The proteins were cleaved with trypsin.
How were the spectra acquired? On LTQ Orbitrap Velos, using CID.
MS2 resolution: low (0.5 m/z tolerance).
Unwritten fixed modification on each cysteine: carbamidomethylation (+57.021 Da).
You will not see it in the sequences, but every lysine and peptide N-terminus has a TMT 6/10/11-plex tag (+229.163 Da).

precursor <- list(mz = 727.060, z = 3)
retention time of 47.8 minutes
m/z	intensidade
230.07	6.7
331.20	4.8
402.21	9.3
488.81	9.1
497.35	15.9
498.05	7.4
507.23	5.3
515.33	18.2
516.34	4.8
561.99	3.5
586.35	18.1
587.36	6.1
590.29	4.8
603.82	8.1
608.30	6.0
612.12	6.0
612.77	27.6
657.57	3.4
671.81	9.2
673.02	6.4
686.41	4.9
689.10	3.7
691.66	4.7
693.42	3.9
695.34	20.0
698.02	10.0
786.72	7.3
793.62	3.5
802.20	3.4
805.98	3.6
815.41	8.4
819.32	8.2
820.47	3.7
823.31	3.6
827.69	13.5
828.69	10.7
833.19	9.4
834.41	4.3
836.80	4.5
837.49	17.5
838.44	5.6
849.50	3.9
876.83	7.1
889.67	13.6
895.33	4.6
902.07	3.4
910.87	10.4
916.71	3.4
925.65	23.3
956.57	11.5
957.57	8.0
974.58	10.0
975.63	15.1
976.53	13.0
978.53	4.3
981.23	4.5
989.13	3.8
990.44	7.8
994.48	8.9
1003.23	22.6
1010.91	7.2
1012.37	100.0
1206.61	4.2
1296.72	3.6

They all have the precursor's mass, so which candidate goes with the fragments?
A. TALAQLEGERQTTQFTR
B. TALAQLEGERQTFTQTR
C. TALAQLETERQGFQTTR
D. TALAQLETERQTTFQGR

Pick D, TALAQLETERQTTFQGR. Matches among the b and y ions: 11 for A, 11 for B, 15 for C and 20 for D.

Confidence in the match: very high
Peak identities: 507.23 y4, 608.30 y5, 837.49 y7, 561.99 y9^2+, 612.77 y10^2+, 833.19 y14^2+, 889.67 y15^2+, 331.20 b1, 402.21 b2, 515.33 b3, 586.35 b4, 956.57 b7, 671.81 b10^2+, 910.87 b14^2+, 974.58 b15^2+, 1003.23 b16^2+, 590.29 y5-H2O, 819.32 y7-H2O, 1206.61 y10-NH3, 686.41 a5, 497.35 b3-H2O or y8^2+, 994.48 b16-NH3^2+ or b16-H2O^2+, 516.34 b3 isotope, 587.36 b4 isotope, 838.44 y7 isotope, 957.57 b7 isotope